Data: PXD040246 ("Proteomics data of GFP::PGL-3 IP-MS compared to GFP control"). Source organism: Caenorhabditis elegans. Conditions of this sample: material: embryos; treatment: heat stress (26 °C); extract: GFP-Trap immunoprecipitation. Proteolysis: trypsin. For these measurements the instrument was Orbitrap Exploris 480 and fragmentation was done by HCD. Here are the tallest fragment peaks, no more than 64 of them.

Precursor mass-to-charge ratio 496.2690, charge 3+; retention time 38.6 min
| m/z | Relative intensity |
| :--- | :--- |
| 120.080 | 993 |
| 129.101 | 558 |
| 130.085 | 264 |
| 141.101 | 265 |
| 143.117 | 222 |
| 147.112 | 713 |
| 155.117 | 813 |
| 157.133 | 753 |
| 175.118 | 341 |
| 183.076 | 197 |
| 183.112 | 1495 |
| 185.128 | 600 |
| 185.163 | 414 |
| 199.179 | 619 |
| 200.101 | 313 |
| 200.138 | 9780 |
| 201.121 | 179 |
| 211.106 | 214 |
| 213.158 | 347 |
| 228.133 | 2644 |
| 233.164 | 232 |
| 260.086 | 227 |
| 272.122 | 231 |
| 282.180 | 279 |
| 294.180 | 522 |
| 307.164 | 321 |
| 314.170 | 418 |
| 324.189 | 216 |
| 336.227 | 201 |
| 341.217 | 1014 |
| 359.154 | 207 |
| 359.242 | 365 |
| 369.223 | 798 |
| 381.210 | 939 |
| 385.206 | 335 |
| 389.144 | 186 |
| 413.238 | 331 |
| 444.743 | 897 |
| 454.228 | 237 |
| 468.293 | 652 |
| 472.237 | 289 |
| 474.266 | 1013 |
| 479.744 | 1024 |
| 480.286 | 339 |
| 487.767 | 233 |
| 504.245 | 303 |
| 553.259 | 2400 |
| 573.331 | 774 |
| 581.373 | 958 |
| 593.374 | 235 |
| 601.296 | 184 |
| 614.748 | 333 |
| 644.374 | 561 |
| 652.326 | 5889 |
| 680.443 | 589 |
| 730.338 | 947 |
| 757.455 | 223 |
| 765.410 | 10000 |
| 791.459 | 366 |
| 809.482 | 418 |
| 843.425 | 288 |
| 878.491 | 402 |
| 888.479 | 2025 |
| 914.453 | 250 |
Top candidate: KLM[+15.9949]DPELAVDALR (confidence 90%)
Modifications: oxidation on M3 | Molecular formula: C64H111N17O21S | Monoisotopic mass: 1485.7861 Da | Mass error: -0.6 ppm | Matched intensity: 9% | Backbone bonds with an ion: 8 of 12 | Protein: Condensin complex subunit 1 (dpy-28, Q9U2M1) | Position in protein: 882-894 | Neutral mass: 1485.785 Da | Stretches of unproven order: K1-D4, A11-L12
Annotated peaks: 175.118 (y1), 359.242 (y3), 474.266 (y4), 573.331 (y5), 644.374 (y6), 757.455 (y7), 504.245 (b4), 601.296 (b5), 730.338 (b6), 843.425 (b7), 914.453 (b8)